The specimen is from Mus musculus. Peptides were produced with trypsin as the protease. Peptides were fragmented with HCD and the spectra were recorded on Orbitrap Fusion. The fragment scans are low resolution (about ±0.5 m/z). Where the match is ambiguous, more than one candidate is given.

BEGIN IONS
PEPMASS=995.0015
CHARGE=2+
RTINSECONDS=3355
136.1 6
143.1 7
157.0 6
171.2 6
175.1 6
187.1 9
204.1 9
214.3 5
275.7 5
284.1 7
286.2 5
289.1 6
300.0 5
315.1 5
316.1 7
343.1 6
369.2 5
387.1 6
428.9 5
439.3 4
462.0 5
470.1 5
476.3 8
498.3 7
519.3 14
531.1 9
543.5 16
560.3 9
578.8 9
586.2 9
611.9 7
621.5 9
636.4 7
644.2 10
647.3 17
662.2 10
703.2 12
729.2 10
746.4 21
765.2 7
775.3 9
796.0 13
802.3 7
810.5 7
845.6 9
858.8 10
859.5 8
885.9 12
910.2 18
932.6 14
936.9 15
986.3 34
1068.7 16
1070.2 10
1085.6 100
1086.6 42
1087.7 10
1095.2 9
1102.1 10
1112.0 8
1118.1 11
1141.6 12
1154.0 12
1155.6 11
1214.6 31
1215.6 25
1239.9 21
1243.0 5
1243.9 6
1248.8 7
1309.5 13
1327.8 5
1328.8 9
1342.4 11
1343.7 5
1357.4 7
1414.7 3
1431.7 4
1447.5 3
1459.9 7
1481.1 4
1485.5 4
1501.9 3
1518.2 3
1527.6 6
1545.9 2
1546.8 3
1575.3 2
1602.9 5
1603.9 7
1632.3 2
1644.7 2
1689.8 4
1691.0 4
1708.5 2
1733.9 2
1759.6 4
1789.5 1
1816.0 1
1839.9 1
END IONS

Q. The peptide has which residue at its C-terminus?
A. Arginine, written R.

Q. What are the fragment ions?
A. 1085.6: y9+, 1086.6: y9+ 13C, 986.3: p-H2O++, 1214.6: y10+, 1215.6: y10+ 13C, 746.4: y6+, 910.2: y16++, 647.3: y5+, 543.5: y9++, 519.3: y4+, 644.2: b7-H2O+, 662.2: b7+, 775.3: b8+, 531.1: b6+, 845.6: y15++, 143.1: a2+, 175.1: y1+, 387.1: b4+, 289.1: y2+, 171.2: b2+, 369.2: b4-H2O+, 300.0: b3+, 1327.8: y11+, 1602.9: y14+, 1691.0: y15+ 13C, 1689.8: y15+

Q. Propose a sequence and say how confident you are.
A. {"GLESGSMLEPELVKTENR": "99%"}

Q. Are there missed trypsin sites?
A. The count is 1, after K14.

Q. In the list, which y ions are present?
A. y1, y2, y4, y5, y6, y9, y10, y11, y14, y15 and y16.

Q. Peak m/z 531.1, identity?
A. Ion b6+ is the peak at m/z 531.1: the first 6 residues (GLESGS), charge 1+.

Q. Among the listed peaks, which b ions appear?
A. b2, b3, b4, b6, b7 and b8.